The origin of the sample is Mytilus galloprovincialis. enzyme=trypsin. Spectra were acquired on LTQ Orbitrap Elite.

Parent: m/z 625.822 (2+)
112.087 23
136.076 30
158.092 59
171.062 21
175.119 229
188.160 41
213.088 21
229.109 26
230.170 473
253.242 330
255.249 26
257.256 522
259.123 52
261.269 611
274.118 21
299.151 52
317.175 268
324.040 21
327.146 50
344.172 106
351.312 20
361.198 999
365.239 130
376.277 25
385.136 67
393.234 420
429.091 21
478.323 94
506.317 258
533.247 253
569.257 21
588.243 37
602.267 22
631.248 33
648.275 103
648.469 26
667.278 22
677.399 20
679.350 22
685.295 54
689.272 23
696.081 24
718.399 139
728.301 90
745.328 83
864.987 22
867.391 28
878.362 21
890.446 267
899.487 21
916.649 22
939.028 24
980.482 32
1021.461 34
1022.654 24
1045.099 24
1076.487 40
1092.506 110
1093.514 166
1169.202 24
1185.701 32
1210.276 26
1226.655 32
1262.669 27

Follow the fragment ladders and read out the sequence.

The neutral mass of the precursor (m/z 625.822, 2+) is 1249.629 Da.

The y ions, taken from the C-terminus, build up from water plus a proton (19.018):
y1 175.119: +156.101 = R
y2 361.198: +186.079 = W
y4 533.247: +172.049 = a gap consistent with D + G
y5 648.275: +115.028 = tentatively D
y6 745.328: +97.053 = P
How far from the last y ion to MH+? 505.31 = a gap consistent with L/I + Y, after taking off the terminal +229.16

b series, reading in from the N-terminus, initial value a proton (1.007):
b1 393.234: +392.227 = Y with the terminal +229.16
b2 506.317: +113.083 = L/I
b4 718.399: +212.082 = a gap consistent with D + P
b6 890.446: +172.047 = a gap consistent with D + G
Mass difference, last b ion to MH+ minus H2O: 342.18 = a gap consistent with R + W

Partial sequence: (tmt)-YLP<115.028><172.047>WR. Any L could be I.

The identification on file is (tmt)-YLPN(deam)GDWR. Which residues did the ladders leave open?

- N(deam): calculated 115.027, observed 115.028
- GD: calculated 172.048, observed 172.047
Its calculated mass is 1249.629 Da, and the precursor gives 1249.629.

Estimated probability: 0.99
Ions assigned: 175.119 -> y1, 361.198 -> y2, 533.247 -> y4, 648.275 -> y5, 745.328 -> y6, 393.234 -> b1, 506.317 -> b2, 718.399 -> b4, 890.446 -> b6, 158.092 -> y1-NH3, 344.172 -> y2-NH3, 631.248 -> y5-NH3, 728.301 -> y6-NH3, 365.239 -> a1, 478.323 -> a2, 213.088 -> PN(deam) internal, 385.136 -> PN(deam)GD internal, 112.087 -> immonium R-NH3, 136.076 -> immonium Y, 230.170 -> cleaved tag